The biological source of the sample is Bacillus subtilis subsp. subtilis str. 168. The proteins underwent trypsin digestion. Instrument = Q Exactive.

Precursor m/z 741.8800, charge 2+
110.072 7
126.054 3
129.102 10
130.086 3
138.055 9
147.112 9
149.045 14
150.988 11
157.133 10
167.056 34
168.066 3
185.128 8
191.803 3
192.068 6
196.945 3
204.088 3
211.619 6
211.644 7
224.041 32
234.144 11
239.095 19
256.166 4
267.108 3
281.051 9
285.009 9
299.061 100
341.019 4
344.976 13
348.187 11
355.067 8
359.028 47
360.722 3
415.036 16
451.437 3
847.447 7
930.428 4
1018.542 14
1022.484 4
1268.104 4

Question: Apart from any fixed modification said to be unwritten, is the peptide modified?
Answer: No.

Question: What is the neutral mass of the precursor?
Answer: 1481.745 Da, which is the difference m/z − 1.00728 multiplied by 2.

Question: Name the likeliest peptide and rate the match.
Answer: AIANHEVTEGINSK
Confidence: near certain

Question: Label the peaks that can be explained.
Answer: 110.07 imm H | 129.10 y1-H2O | 130.09 y1-NH3 | 147.11 y1 | 157.13 a2 | 185.13 b2 | 234.14 y2 | 256.17 b3 | 348.19 y3 | 847.45 y8 | 1022.48 b10

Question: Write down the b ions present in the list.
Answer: b2, b3 and b10.

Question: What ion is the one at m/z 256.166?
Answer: The ion at m/z 256.166 is b3, corresponding to the first 3 residues (AIA), charge 1+.